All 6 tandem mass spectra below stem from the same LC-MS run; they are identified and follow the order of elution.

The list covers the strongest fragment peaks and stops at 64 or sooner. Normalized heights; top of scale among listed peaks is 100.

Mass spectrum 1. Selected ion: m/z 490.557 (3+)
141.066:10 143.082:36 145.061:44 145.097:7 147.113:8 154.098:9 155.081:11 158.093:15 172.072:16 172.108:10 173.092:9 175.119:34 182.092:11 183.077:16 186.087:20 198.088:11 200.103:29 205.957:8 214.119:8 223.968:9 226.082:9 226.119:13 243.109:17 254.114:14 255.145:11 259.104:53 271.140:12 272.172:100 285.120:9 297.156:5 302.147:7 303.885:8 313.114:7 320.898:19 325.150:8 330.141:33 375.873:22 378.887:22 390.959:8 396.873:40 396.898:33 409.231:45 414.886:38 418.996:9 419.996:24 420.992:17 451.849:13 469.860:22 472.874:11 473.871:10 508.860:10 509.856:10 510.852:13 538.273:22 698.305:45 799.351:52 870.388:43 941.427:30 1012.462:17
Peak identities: 143.082: AA internal | 145.061: b2 | 145.097: AT-CO internal | 155.081: AT-H2O internal | 158.093: y1-NH3 | 172.072: GN internal | 172.108: AQ-CO internal | 173.092: AT internal | 175.119: y1 | 186.087: NA internal | 200.103: AQ internal | 214.119: AAA internal | 243.109: GNA internal | 255.145: y2-NH3 | 259.104: b3 | 271.140: AQA internal | 272.172: y2 | 302.147: a4 | 313.114: b4-NH3 | 330.141: b4 | 409.231: y3 | 538.273: y4 | 698.305: y5 | 799.351: y6 | 870.388: y7 | 941.427: y8 | 1012.462: y9
Peptide call: SGNAQAAATC[+57.0215]EHPR, confident, 99%
PTMs: carbamidomethylation on C10 | Monoisotopic mass: 1468.6477 Da

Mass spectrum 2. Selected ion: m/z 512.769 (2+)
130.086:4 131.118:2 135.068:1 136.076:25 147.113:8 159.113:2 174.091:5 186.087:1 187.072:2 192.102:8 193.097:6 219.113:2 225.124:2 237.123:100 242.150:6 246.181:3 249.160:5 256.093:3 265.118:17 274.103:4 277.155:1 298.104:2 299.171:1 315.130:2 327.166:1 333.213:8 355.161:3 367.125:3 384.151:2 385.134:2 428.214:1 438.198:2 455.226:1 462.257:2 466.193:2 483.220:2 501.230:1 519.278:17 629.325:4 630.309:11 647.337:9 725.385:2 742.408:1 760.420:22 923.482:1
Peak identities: 130.086: y1-NH3 | 136.076: immonium Y | 147.113: y1 | 186.087: QG internal | 187.072: GE internal | 237.123: a2 | 242.150: LQ internal | 246.181: y2 | 249.160: YL-CO internal | 256.093: GES-H2O internal | 265.118: b2 | 274.103: GES internal | 277.155: YL internal | 299.171: LQG internal | 315.130: QGE internal | 333.213: y3 | 428.214: LQGE internal | 462.257: y4 | 519.278: y5 | 629.325: y6-H2O | 630.309: y6-NH3 | 647.337: y6 | 742.408: y7-H2O | 760.420: y7 | 923.482: y8
Peptide call: TYLQGESVK, confident, 99%
PTMs: none | Monoisotopic mass: 1023.5237 Da

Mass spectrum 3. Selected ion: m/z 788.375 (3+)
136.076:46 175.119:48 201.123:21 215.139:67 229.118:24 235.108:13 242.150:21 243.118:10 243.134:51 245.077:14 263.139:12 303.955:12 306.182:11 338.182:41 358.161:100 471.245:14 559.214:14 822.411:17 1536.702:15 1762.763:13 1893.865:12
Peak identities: 136.076: immonium Y | 175.119: y1 | 201.123: DL-CO internal | 215.139: a2 | 229.118: DL internal | 242.150: LQ internal | 243.134: b2 | 245.077: ED internal | 338.182: y2 | 358.161: b3 | 471.245: b4 | 822.411: y6 | 1536.702: y12 | 1762.763: y14-NH3
Peptide call: LEDLLQDAQDERDQLNEYR, fairly confident, 90%
PTMs: none | Monoisotopic mass: 2362.1037 Da

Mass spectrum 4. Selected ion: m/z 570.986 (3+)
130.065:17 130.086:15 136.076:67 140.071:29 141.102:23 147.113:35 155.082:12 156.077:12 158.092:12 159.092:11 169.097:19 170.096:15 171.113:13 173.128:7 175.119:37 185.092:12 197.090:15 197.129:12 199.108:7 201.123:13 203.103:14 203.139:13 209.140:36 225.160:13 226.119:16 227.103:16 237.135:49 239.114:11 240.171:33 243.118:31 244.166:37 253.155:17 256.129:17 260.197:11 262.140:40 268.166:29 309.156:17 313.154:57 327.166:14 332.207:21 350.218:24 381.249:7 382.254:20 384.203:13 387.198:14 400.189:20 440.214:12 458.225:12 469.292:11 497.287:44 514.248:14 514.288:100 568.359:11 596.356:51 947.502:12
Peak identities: 130.086: y1-NH3 | 147.113: y1 | 209.140: a2 | 226.119: PAG internal | 237.135: b2 | 260.197: y2 | 268.166: VPA internal | 332.207: b3-H2O | 350.218: b3 | 469.292: a4 | 497.287: b4 | 568.359: a5 | 596.356: b5 | 947.502: y9
Peptide call: HVIFVPAGSSLEDVLK, fairly confident, 90%
PTMs: none | Monoisotopic mass: 1709.9352 Da

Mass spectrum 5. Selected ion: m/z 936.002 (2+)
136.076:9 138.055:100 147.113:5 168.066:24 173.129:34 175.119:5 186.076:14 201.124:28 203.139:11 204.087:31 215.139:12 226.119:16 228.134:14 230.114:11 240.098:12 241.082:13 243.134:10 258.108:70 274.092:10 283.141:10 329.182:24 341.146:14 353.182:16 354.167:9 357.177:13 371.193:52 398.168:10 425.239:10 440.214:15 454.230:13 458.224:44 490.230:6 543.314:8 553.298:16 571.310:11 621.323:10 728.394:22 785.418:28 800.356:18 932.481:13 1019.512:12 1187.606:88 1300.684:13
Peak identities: 147.113: y1 | 173.129: a2 | 201.124: b2 | 283.141: GPQ internal | 329.182: b3 | 341.146: PQD internal | 353.182: QEL-H2O internal | 357.177: VQE internal | 371.193: QEL internal | 398.168: GPQD internal | 440.214: b4-H2O | 454.230: PQDL internal | 458.224: b4 | 543.314: a5 | 553.298: b5-H2O | 571.310: b5 | 728.394: y6 | 785.418: y7 | 932.481: y8 | 1019.512: y9 | 1187.606: y11 | 1300.684: y12
Peptide call: TVQELLPASFGPQDLQK, confident, 99%
PTMs: none | Monoisotopic mass: 1869.9836 Da

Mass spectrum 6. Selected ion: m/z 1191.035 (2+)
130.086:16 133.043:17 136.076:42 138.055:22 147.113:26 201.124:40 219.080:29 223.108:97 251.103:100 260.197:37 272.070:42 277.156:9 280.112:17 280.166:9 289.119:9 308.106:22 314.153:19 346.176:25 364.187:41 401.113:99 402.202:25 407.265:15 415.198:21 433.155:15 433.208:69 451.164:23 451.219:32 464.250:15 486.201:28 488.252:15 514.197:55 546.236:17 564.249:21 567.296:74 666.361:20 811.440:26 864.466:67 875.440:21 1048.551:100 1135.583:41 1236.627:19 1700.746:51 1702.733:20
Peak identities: 130.086: y1-NH3 | 133.043: immonium C(cam) | 136.076: immonium Y | 147.113: y1 | 201.124: LS internal | 219.080: SM internal | 223.108: a2 | 251.103: b2 | 260.197: y2 | 277.156: YL internal | 280.112: C[+57.0215]F-CO internal | 308.106: C[+57.0215]F internal | 346.176: b3-H2O | 364.187: b3 | 407.265: y3 | 433.208: b4-H2O | 451.219: b4 | 564.249: b5-H2O | 567.296: y4 | 666.361: y5 | 864.466: y7 | 1048.551: y9 | 1135.583: y10 | 1236.627: y11 | 1700.746: y15
Peptide call: SYLSMVGSC[+57.0215]C[+57.0215]TSPSPTVC[+57.0215]FLK, confident, 99%
PTMs: carbamidomethylation on C9, carbamidomethylation on C10 and carbamidomethylation on C18 | Monoisotopic mass: 2380.0571 Da

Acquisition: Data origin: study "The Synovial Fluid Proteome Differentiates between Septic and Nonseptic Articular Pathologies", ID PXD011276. The sample is from Equus caballus. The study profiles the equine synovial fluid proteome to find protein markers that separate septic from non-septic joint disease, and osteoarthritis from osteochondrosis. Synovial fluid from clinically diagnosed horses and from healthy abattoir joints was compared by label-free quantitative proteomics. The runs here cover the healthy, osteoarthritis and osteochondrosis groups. Sample conditions: material: synovial fluid; health: osteoarthritis; extract: ProteoMiner low-abundance protein enrichment, on-bead tryptic digest. Proteins were subjected to digestion with trypsin. Note that the instrument was Q Exactive.